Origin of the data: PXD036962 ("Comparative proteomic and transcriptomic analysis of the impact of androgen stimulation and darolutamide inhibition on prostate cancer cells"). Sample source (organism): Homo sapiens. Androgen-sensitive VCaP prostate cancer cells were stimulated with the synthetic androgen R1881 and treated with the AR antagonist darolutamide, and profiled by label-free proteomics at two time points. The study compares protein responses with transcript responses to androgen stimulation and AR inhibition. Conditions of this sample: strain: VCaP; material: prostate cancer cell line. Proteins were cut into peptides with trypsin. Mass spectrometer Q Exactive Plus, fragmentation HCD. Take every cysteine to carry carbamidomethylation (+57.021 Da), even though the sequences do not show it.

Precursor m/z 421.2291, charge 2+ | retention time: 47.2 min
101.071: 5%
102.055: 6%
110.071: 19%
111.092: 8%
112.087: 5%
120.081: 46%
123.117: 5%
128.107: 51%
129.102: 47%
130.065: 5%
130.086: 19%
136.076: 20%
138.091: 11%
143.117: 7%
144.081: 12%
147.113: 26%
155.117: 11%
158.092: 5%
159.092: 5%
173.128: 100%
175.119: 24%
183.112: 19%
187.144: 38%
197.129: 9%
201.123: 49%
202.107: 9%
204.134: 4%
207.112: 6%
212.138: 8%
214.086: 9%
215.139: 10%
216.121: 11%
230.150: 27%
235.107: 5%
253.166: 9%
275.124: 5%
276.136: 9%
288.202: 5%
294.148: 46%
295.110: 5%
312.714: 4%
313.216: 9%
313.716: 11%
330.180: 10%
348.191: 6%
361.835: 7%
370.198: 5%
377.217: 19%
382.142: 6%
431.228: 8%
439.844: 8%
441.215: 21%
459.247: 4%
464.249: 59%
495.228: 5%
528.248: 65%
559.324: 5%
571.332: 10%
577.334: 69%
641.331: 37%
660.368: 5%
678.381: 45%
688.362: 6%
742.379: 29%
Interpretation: VTISFM[Oxidation]K
Estimated confidence: 99%
Modified residues: oxidation on M6 | Monoisotopic mass: 840.4415 Da | Precursor error: +2.5 ppm | Explained intensity: 65% | Bonds covered: 6 of 6 | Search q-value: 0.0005 | Protein's organism: Homo sapiens | Measured neutral mass: 840.444 Da
Ion assignments: 120.081 = F immonium, 129.102 = y1-H2O, 130.086 = y1-NH3, 147.113 = y1, 173.128 = a2, 183.112 = b2-H2O, 201.123 = b2, 230.150 = y2-CH4SO, 276.136 = y2-H2O, 294.148 = y2, 330.180 = int ISF-H2O, 348.191 = int ISF, 377.217 = y3-CH4SO, 382.142 = int SFM[Oxidation], 441.215 = y3, 464.249 = y4-CH4SO, 495.228 = int ISFM[Oxidation], 528.248 = y4, 577.334 = y5-CH4SO, 641.331 = y5, 678.381 = y6-CH4SO, 742.379 = y6